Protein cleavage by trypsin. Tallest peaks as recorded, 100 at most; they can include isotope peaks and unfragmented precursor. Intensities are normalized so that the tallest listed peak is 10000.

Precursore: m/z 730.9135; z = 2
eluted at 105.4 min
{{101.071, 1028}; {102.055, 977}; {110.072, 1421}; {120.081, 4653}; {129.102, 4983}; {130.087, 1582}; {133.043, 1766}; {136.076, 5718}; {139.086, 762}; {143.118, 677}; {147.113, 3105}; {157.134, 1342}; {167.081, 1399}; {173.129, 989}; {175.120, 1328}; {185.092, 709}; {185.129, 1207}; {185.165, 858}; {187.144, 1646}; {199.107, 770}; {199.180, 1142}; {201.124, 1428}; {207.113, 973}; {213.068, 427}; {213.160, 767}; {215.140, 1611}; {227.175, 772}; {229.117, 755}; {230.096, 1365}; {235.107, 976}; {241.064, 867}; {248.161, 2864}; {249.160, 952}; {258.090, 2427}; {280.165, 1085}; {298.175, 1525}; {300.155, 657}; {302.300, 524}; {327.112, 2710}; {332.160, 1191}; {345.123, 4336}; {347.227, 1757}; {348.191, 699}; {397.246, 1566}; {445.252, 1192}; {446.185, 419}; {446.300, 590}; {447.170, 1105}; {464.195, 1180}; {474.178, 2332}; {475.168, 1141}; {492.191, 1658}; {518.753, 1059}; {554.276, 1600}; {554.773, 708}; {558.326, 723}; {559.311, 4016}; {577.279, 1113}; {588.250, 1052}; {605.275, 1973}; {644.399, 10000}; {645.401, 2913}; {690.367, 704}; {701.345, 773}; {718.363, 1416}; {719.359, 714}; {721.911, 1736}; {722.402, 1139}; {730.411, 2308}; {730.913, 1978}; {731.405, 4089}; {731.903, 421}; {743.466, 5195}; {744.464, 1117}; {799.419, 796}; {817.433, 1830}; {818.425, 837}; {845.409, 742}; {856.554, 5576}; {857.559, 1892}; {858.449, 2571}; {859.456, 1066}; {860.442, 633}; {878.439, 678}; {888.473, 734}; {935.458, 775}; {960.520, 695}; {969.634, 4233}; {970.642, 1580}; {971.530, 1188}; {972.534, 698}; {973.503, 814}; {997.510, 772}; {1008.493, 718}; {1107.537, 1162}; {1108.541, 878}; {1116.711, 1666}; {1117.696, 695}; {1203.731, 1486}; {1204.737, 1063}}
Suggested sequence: C[Carbamidomethyl]PSFLLVPTVVTK
Probability: 99%
Mods: carbamidomethylation on C1
Calculated monoisotopic mass: 1459.8109 Da
Precursor error: +1.1 ppm
Cleavages seen: 10 of 12
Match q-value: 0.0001
Precursor neutral mass: 1459.812 Da
Residues the ladder does not order: C1-P2, P8-T9
Annotation: 120.081 immonium F, 129.102 y1-H2O, 130.087 y1-NH3, 133.043 a1, 147.113 y1, 167.081 internal PS-H2O, 173.129 internal TV-CO, 185.092 internal PS, 185.165 internal LV-CO, 199.107 internal PT, 199.180 internal LL-CO, 201.124 internal TV, 207.113 internal SF-CO, 213.160 internal LV, 227.175 internal LL, 230.096 a2, 235.107 internal SF, 248.161 y2, 258.090 b2, 280.165 internal VPT-H2O, 298.175 internal VPT, 327.112 b3-H2O, 332.160 internal PSF, 345.123 b3, 347.227 y3, 348.191 internal SFL, 397.246 internal VPTV, 446.300 y4, 464.195 a4, 474.178 b4-H2O, 492.191 b4, 558.326 internal PSFLL, 577.279 a5, 605.275 b5, 644.399 y6, 645.401 y6 13C, 690.367 a6, 718.363 b6, 721.911 precursor-H2O++, 722.402 precursor-NH3++, 730.913 precursor++, 743.466 y7, 744.464 y7 13C, 799.419 b7-H2O, 817.433 b7, 856.554 y8, 857.559 y8 13C, 969.634 y9, 970.642 y9 13C, 997.510 b9-H2O, 1116.711 y10, 1203.731 y11, 1204.737 y11 13C